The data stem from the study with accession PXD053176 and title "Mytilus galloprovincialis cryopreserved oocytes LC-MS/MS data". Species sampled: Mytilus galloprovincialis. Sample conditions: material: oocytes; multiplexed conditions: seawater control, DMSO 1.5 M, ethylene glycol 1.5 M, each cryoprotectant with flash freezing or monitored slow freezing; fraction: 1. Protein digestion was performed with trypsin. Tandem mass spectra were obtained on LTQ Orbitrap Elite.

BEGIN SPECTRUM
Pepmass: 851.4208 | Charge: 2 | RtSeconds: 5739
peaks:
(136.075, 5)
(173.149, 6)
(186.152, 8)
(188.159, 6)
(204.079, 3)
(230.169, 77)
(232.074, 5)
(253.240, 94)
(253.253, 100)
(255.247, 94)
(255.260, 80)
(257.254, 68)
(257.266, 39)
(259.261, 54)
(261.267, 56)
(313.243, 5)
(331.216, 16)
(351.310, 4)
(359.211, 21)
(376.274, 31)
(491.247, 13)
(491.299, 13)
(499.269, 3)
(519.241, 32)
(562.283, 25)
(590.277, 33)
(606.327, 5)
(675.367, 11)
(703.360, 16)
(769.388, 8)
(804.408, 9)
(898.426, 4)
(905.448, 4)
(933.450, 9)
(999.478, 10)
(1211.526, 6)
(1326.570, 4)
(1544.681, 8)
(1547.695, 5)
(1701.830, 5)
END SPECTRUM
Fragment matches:
m/z 376.274: y1
m/z 491.299: y2
m/z 606.327: y3
m/z 769.388: y4
m/z 898.426: y5
m/z 999.478: y6
m/z 359.211: b1
m/z 519.241: b2
m/z 590.277: b3
m/z 703.360: b4
m/z 804.408: b5
m/z 933.450: b6
m/z 1326.570: b9
m/z 331.216: a1
m/z 491.247: a2
m/z 562.283: a3
m/z 675.367: a4
m/z 1701.830: precursor
m/z 136.075: immonium Y
m/z 230.169: intact tag
Candidate: [TMT6plex]-EC[Carbamidomethyl]AITEYDDK[TMT6plex] [0.99]
Mods: a TMT 6/10/11-plex tag on the N-terminus, carbamidomethylation on C2 and a TMT 6/10/11-plex tag on K10
Elemental formula: C67[13C]8H118N14[15N]2O26S
Share of listed intensity explained: 35%
Backbone bonds with an ion: 9 of 9
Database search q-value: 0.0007
From protein: Uncharacterized protein (MGAL_10B048533, A0A8B6GGM7)
Location: 303-312
Taxon: Mytilus galloprovincialis
Residues the ladder does not order: none